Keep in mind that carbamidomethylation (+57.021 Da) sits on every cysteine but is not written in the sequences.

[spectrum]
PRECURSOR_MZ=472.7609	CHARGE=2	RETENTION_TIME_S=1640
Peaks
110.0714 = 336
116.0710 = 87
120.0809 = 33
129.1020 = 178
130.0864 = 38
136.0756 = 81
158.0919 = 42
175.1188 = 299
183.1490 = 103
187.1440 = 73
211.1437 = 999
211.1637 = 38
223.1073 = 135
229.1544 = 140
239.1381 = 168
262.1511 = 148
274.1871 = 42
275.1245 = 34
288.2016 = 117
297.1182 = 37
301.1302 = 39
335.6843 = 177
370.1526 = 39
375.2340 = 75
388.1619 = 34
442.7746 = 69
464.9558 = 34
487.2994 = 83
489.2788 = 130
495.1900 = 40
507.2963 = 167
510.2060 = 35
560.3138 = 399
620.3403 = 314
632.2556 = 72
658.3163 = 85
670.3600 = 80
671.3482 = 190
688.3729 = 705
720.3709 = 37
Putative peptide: (ac)-TIQANLSR, near certain, 99%
Modified residues: acetylation on the N-terminus | Error: -1.5 ppm | Neutral mass: 943.507 Da
Peak labels: y1 at 175.1188, y2 at 262.1511, y3 at 375.2340, y4 at 489.2788, y5 at 560.3138, y6 at 688.3729, y1-17 at 158.0919, y6-18 at 670.3600, y6-17 at 671.3482, y6-18^2 at 335.6843, b2-18 at 239.1381, a1 at 116.0710, a2 at 229.1544

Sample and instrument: Source species: Homo sapiens. The peptides come from proteins digested with trypsin. Spectra were acquired by HCD fragmentation.